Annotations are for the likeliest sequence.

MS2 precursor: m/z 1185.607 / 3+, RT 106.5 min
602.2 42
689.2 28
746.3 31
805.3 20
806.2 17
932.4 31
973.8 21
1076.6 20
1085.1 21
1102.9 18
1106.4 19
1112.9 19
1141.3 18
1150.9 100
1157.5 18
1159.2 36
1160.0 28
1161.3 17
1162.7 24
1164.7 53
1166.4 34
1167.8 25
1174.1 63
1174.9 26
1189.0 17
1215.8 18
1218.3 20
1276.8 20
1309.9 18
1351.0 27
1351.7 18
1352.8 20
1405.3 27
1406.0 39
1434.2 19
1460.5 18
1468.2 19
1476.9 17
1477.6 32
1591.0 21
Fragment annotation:
602.2	y3
689.2	y4
746.3	y5
932.4	y6
973.8	y15++
1102.9	y18++
1351.7	b10
1076.6	b18++
1468.2	b25-H2O++
1405.3	b23++ or y23-H2O++
1477.6	b25++ or b12-H2O
Sequence: (tmt)-VPMNGFAELYGSNGPQLFTIEQWGSPEK(tmt), probability 0.90
Elemental formula: C157[13C]8H246N36[15N]2O47S
Calculated monoisotopic mass: 3553.7957 Da
Share of listed intensity explained: 27%
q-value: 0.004
Source protein: E3 ubiquitin-protein ligase NEDD4-like (Nedd4l, Q8CFI0)
Taxon: Mus musculus
Measured neutral mass: 3553.799 Da
Stretches of unproven order: V1-Y10, G11-N13, G14-F18, T19-Q22, P26-K28

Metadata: The sample was taken from Mus musculus. Digestion was done with trypsin. How were the ions fragmented? By CID. MS2 resolution: low (0.5 m/z tolerance).